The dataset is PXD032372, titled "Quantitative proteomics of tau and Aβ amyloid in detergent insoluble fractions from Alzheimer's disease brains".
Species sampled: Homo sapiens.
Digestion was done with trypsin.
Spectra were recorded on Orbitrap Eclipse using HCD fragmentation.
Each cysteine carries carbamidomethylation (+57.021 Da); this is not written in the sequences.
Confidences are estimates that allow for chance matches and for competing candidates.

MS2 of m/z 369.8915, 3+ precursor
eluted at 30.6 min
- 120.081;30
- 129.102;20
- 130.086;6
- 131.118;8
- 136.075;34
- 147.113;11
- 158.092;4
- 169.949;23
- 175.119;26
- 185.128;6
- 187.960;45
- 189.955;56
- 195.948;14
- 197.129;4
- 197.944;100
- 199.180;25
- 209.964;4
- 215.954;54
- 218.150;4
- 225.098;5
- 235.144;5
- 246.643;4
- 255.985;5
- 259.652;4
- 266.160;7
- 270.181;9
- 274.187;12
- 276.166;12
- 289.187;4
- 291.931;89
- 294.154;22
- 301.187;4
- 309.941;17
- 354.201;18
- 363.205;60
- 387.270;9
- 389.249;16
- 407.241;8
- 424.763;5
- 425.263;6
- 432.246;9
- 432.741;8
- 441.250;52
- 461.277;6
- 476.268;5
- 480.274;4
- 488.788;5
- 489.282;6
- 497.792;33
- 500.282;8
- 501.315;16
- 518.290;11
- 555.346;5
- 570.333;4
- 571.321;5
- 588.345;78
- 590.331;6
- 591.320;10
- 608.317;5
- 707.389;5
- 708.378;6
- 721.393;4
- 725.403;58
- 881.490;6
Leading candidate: LLK(fo)HSNIVR (fairly high, 90%)
Calculated mass: 1106.6560 Da; Mass error: -3.0 ppm; Bond coverage: 8 of 8; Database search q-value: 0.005; Protein match: Calcium/calmodulin-dependent protein kinase type II subunit beta (CAMK2B, Q13554); Location: 67-75; Species: Homo sapiens
Peaks accounted for:
- 120.081;30 (?)
- 129.102;20 (?)
- 130.086;6 (?)
- 131.118;8 (?)
- 136.075;34 (?)
- 147.113;11 (?)
- 158.092;4 (y1-NH3)
- 169.949;23 (?)
- 175.119;26 (y1)
- 185.128;6 (?)
- 187.960;45 (?)
- 189.955;56 (?)
- 195.948;14 (?)
- 197.129;4 (?)
- 197.944;100 (?)
- 199.180;25 (a2)
- 209.964;4 (?)
- 215.954;54 (?)
- 218.150;4 (?)
- 225.098;5 (?)
- 235.144;5 (?)
- 246.643;4 (?)
- 255.985;5 (?)
- 259.652;4 (?)
- 266.160;7 (?)
- 270.181;9 (?)
- 274.187;12 (y2)
- 276.166;12 (?)
- 289.187;4 (?)
- 291.931;89 (?)
- 294.154;22 (?)
- 301.187;4 (?)
- 309.941;17 (?)
- 354.201;18 (y6-H2O++)
- 363.205;60 (y6++)
- 387.270;9 (y3)
- 389.249;16 (?)
- 407.241;8 (internal LK(fo)H)
- 424.763;5 (?)
- 425.263;6 (?)
- 432.246;9 (y7-H2O++)
- 432.741;8 (y7-NH3++)
- 441.250;52 (y7++)
- 461.277;6 (?)
- 476.268;5 (?)
- 480.274;4 (?)
- 488.788;5 (y8-H2O++)
- 489.282;6 (y8-NH3++)
- 497.792;33 (y8++)
- 500.282;8 (?)
- 501.315;16 (y4)
- 518.290;11 (?)
- 555.346;5 (?)
- 570.333;4 (y5-H2O)
- 571.321;5 (y5-NH3)
- 588.345;78 (y5)
- 590.331;6 (b5-NH3)
- 591.320;10 (?)
- 608.317;5 (?)
- 707.389;5 (y6-H2O)
- 708.378;6 (y6-NH3)
- 721.393;4 (b6)
- 725.403;58 (y6)
- 881.490;6 (y7)